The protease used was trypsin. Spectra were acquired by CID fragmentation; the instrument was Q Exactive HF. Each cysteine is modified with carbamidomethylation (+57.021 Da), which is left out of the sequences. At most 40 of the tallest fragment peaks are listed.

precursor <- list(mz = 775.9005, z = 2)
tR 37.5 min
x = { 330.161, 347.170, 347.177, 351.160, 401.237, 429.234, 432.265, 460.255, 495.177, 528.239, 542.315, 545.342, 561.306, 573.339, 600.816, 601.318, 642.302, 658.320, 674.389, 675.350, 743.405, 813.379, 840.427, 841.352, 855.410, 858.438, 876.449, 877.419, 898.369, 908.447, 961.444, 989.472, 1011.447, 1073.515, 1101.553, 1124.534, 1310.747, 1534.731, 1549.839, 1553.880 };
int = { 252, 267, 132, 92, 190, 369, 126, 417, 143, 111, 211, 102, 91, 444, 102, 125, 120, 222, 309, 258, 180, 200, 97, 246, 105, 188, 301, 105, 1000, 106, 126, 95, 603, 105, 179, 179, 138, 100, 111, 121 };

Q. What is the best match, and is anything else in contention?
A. FAQILTSDPQVNAF
Confidence: 0.99

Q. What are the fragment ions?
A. 347.170 is b3, 351.160 is y3, 460.255 is b4, 545.342 is a5, 573.339 is b5, 658.320 is y6-NH3, 674.389 is b6, 675.350 is y6, 743.405 is b7-H2O, 858.438 is b8-H2O, 876.449 is b8, 877.419 is y8, 961.444 is y9-NH3, 1073.515 is y10-H2O, 1101.553 is b10

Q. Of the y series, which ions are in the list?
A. y3, y6 and y8.

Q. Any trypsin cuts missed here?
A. None present.

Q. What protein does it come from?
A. von Willebrand factor A domain-containing protein 8 (Vwa8, Q8CC88), residues 1844 to 1857.

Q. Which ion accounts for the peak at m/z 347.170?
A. At m/z 347.170 the ion is b3, which denotes the first 3 residues (FAQ), charge 1+.